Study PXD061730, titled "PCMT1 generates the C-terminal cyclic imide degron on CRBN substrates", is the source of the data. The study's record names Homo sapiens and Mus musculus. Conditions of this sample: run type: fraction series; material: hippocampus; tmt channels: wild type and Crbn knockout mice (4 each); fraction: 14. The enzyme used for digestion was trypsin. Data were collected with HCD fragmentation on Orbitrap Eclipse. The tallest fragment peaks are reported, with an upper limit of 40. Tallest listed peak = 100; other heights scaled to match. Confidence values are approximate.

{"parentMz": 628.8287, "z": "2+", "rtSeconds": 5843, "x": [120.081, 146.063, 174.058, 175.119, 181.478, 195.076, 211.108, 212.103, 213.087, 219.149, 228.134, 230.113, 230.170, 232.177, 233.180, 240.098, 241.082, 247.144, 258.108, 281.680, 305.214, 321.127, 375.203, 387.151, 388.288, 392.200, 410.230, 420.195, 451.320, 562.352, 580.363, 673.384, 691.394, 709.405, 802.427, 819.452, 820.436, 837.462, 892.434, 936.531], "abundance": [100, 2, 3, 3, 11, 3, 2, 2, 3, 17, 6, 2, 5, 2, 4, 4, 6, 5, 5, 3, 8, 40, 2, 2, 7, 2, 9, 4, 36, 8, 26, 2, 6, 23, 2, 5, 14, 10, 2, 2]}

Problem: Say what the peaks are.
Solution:
451.32,y1 +K(+304.21)
580.36,y2 +E
709.41,y3 +E
837.46,y4 +Q
936.53,y5 +V
174.06,b1 +(+42.01)-M
321.13,b2 +F
420.20,b3 +V
562.35,y2-H2O
691.39,y3-H2O
819.45,y4-H2O
820.44,y4-NH3
410.23,y4-H2O^2
146.06,a1
392.20,a3
219.15,internal FV-CO
228.13,internal VQ
230.11,internal QE-CO
240.10,internal QE-H2O
247.14,internal FV
258.11,internal QE
375.20,internal FVQ
387.15,internal QEE
120.08,F immonium
305.21,intact tag

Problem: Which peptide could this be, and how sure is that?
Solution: {"(+42.01)-MFVQEEK(+304.21)": "99%"}

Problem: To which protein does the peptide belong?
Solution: Ubiquitin-associated domain-containing protein 1 (UBAC1, Q9BSL1, Homo sapiens), residues 1 to 7 (not unique: other genes encoding it, 1).

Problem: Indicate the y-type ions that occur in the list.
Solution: y1, y2, y3, y4 and y5.